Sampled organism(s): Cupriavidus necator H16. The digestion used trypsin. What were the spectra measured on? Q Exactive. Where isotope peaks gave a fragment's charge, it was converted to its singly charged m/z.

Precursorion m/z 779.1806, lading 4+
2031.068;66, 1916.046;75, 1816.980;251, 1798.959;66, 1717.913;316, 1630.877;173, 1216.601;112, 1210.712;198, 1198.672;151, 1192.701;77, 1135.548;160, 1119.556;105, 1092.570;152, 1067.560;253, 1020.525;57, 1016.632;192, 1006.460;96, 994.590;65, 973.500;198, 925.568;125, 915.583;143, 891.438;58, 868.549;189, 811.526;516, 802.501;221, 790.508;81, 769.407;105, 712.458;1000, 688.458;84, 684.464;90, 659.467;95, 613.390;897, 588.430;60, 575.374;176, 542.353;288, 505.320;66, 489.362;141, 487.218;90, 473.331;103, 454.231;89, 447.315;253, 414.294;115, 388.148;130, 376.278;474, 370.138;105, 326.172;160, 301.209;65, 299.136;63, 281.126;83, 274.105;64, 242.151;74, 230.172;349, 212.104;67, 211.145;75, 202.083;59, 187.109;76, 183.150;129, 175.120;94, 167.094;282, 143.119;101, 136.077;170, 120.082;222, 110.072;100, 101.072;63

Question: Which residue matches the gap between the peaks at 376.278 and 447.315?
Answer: The interval measures 71.037 and matches alanine (A), residue mass 71.037.

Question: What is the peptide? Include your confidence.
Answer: (+229.16)-ALQAVVGGSADVVSGAYEH(+57.02)TINLQAK(+229.16) - fairly high

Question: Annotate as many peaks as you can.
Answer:
101.072: immonium Q
110.072: immonium H
136.077: immonium Y
187.109: internal VS
202.083: internal GGS
230.172: cleaved tag
242.151: internal LQ
274.105: internal SAD
301.209: b1
376.278: y1
414.294: b2
447.315: y2
542.353: b3
575.374: y3
613.390: b4
684.464: a5
688.458: y4
712.458: b5
802.501: y5
811.526: b6
868.549: b7
915.583: y6
925.568: b8
994.590: b9-18
1016.632: y7
1192.701: y8-18
1198.672: b11
1210.712: y8
1630.877: y12
1717.913: y13
1798.959: y14-18
1816.980: y14
1916.046: y15
2031.068: y16

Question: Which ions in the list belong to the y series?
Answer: y1, y2, y3, y4, y5, y6, y7, y8, y12, y13, y14, y15 and y16.

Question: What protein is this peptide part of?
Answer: ABC-type transporter, periplasmic component (H16_A2383, Q0K943), residues 80 to 105.

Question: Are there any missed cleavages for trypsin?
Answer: No missed cleavages.